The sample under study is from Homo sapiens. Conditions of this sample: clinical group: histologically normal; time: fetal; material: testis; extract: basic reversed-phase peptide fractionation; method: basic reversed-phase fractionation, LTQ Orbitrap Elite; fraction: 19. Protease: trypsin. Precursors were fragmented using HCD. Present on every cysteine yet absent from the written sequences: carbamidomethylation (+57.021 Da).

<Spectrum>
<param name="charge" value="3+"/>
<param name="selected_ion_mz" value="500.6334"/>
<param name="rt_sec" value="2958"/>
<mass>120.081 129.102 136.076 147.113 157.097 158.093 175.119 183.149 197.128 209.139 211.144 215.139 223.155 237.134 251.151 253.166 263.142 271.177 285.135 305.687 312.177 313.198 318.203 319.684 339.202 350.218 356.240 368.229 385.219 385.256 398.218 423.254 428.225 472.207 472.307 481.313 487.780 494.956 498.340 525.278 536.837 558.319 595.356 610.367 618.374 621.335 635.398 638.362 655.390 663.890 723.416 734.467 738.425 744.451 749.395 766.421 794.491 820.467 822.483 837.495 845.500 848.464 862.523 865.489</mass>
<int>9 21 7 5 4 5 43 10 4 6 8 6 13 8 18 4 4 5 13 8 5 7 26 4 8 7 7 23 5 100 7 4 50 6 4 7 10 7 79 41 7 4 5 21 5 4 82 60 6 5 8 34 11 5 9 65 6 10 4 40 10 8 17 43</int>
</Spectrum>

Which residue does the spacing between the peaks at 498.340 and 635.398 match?
gap=137.058; residue=histidine (H); residue mass=137.059

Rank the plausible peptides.
(+43.01)-LRDPLQVHLPLR (0.99)

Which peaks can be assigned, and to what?
129.102 → a1+
157.097 → b1+
158.093 → y1-NH3+
175.119 → y1+
183.149 → internal PL-CO
209.139 → internal VH-CO
211.144 → internal PL
223.155 → internal HL-CO
237.134 → internal VH
251.151 → internal HL
263.142 → b4++
271.177 → y2-NH3+
313.198 → b2+
318.203 → y5++
319.684 → b5++
339.202 → internal PLQ
350.218 → internal VHL
368.229 → y3-NH3+
385.256 → y3+
423.254 → y7-NH3++
428.225 → b3+
481.313 → y4-NH3+
494.956 → prec-NH3+++
498.340 → y4+
525.278 → b4+
536.837 → y9++
558.319 → b9++
610.367 → a5+
618.374 → y5-NH3+
621.335 → b5-NH3+
635.398 → y5+
638.362 → b5+
663.890 → y11-NH3++
734.467 → y6+
738.425 → a6+
749.395 → b6-NH3+
766.421 → b6+
837.495 → a7+
845.500 → y7-NH3+
848.464 → b7-NH3+
862.523 → y7+
865.489 → b7+

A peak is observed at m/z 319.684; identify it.
The ion observed at m/z 319.684 is b5++. It represents the first 5 residues (LRDPL), charge 2+.

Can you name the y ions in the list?
y1, y3, y4, y5, y6, y7 and y9.

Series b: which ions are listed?
b1, b2, b3, b4, b5, b6, b7 and b9.

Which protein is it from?
Calcium uniporter protein, mitochondrial (MCU, Q8NE86), residues 334 to 345.